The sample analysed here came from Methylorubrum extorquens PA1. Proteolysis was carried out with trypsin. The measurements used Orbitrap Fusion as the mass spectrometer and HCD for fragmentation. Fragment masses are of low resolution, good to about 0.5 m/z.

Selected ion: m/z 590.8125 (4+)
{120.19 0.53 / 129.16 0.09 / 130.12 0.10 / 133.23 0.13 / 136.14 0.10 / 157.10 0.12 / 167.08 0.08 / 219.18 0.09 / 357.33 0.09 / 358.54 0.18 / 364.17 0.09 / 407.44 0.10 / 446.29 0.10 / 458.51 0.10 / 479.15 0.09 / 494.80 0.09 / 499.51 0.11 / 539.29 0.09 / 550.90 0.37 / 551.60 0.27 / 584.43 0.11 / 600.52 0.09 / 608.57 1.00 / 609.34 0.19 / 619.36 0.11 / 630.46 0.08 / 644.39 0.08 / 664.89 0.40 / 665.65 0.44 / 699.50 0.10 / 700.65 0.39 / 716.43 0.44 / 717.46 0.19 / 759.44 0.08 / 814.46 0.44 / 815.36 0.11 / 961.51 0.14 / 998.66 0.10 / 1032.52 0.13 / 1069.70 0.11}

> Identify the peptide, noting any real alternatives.
LHLDYGDFAIDGNLTRLDLAK, almost certain, 99%

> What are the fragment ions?
120.19: immonium F, 129.16: y1-H2O+, 130.12: y1-NH3+, 136.14: immonium Y, 358.54: y6++, 364.17: b3+, 446.29: y4+, 479.15: b4+, 550.90: y10++, 608.57: y11++, 664.89: y12++, 699.50: b6+, 700.65: y13++, 716.43: b13++, 814.46: b7+, 815.36: b7+ isotope, 961.51: b8+, 1032.52: b9+

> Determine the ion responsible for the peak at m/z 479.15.
For m/z 479.15, the assignment is b4+: the first 4 residues (LHLD), charge 1+.

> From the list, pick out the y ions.
y4, y6, y10, y11, y12 and y13.